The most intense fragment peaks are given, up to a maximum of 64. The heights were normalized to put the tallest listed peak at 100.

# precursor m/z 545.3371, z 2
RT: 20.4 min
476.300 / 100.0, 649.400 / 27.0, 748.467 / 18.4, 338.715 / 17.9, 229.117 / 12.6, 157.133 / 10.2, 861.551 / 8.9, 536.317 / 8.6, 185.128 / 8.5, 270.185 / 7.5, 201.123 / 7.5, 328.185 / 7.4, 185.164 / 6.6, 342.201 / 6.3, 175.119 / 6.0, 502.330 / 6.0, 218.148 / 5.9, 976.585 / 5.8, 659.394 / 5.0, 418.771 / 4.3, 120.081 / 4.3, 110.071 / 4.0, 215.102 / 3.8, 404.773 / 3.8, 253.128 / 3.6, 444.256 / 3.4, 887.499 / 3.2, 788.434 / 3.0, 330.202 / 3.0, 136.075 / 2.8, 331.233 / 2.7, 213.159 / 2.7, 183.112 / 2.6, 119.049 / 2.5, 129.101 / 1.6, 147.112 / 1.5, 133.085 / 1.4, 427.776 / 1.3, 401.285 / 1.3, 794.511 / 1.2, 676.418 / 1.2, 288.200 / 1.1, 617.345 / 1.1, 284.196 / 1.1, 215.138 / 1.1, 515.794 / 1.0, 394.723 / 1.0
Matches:
1) LDIVFTLIR | 99%
Modifications: none
Chemical formula: C52H88N12O13
Calculated mass: 1088.6594 Da
Mass error: +0.2 ppm
Explained intensity: 33%
Backbone bonds with an ion: 8 of 8
Species: Dictyostelium discoideum
Order taken from the database: none
Fragment ions: imm(F) = 120.08, y1 = 175.12, a2 = 201.12, b2 = 229.12, y2 = 288.20, internal DIV = 328.19, b3 = 342.20, y3 = 401.29, y4 = 502.33, y5 = 649.40, y6 = 748.47, y7 = 861.55, y8 = 976.59

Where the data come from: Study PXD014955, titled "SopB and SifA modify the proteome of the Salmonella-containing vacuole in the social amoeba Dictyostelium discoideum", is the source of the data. The study's record names Dictyostelium discoideum and Salmonella enterica subsp. enterica serovar Typhimurium str. 14028S. Vacuole-enriched fractions run on NuPAGE 4-12% gel, each lane cut into 10 slices, reduced, alkylated, in-gel trypsin digestion, C18 desalting; nano-LC (EASY-nLC 1000, 15 cm C18, 30 min gradient) on Q Exactive Plus, DDA top-10 HCD. Conditions of this sample: fraction: gel slice 6. Proteolysis: trypsin. Fragmentation technique: HCD.